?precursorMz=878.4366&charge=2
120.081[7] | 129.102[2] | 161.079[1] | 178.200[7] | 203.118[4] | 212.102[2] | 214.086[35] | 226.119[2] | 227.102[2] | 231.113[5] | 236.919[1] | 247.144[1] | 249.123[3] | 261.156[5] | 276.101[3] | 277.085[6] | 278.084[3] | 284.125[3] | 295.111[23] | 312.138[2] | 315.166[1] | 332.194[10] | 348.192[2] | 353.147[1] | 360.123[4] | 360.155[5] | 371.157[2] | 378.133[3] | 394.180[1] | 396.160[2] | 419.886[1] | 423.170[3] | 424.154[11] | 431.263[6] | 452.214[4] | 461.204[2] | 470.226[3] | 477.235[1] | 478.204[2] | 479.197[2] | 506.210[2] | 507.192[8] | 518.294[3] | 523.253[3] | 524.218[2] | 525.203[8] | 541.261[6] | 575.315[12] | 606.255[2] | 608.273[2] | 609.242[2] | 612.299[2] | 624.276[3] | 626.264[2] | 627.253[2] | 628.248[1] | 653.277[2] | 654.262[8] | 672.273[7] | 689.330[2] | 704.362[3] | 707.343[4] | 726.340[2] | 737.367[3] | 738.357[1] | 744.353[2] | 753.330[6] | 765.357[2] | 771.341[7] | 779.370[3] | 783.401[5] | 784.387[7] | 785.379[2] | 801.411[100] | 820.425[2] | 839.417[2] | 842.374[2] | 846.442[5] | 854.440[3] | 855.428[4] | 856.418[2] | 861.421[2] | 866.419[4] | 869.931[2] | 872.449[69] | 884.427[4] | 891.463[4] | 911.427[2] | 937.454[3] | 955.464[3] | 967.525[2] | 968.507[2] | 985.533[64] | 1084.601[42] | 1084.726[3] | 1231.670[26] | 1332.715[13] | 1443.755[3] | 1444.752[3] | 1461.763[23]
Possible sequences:
1. FM[+15.9949]Q[+0.9840]TFVLAPEGSVANK: very strong
Theoretical neutral mass: 1754.8549 Da; Matched intensity: 82%; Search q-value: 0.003; Precursor neutral mass: 1754.859 Da
Peak labels: 261.16 [y2], 332.19 [y3], 431.26 [y4], 518.29 [y5], 575.32 [y6], 704.36 [y7], 801.41 [y8], 872.45 [y9], 985.53 [y10], 1084.60 [y11], 1231.67 [y12], 1332.72 [y13], 1461.76 [y14], 295.11 [b2], 424.15 [b3], 525.20 [b4], 672.27 [b5], 771.34 [b6], 884.43 [b7], 955.46 [b8], 129.10 [y1-H2O], 315.17 [y3-NH3], 783.40 [y8-H2O], 784.39 [y8-NH3], 854.44 [y9-H2O], 855.43 [y9-NH3], 967.53 [y10-H2O], 968.51 [y10-NH3], 1443.76 [y14-H2O], 231.11 [b2-CH4SO], 360.16 [b3-CH4SO], 461.20 [b4-CH4SO], 507.19 [b4-H2O], 608.27 [b5-CH4SO], 654.26 [b5-H2O], 707.34 [b6-CH4SO], 753.33 [b6-H2O], 820.43 [b7-CH4SO], 866.42 [b7-H2O], 891.46 [b8-CH4SO], 937.45 [b8-H2O], 396.16 [a3], 846.44 [prec-CH4SO++], 869.93 [prec-NH3++], 227.10 [int PE], 247.14 [int FV], 249.12 [int TF], 277.09 [int M[+15.9949]Q[+0.9840]], 284.13 [int PEG], 348.19 [int TFV], 360.12 [int M[+15.9949]Q[+0.9840]T-H2O], 371.16 [int PEGS], 378.13 [int M[+15.9949]Q[+0.9840]T], 470.23 [int PEGSV], 477.24 [int Q[+0.9840]TFV], 541.26 [int PEGSVA], 120.08 [F immonium], 1444.75 [y14-H2O 13C]

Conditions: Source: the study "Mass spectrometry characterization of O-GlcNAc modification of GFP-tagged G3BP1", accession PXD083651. Organisms in this study: Homo sapiens and Rattus norvegicus. Recorded for this sample: strain: H9c2; material: cardiomyoblast cells, GFP-Trap eluate gel band; genotype: overexpression of human EGFP-G3BP1 (adenovirus); dose: MOI 50; time: 24 h after transduction; medium: DMEM with 10% fetal bovine serum; extract: GFP-Trap pull-down, in-gel trypsin digest; fraction: gel bands a-b (~79 kDa doublet). Digestion protease: trypsin. For these measurements the instrument was Orbitrap Fusion Lumos and fragmentation was done by HCD.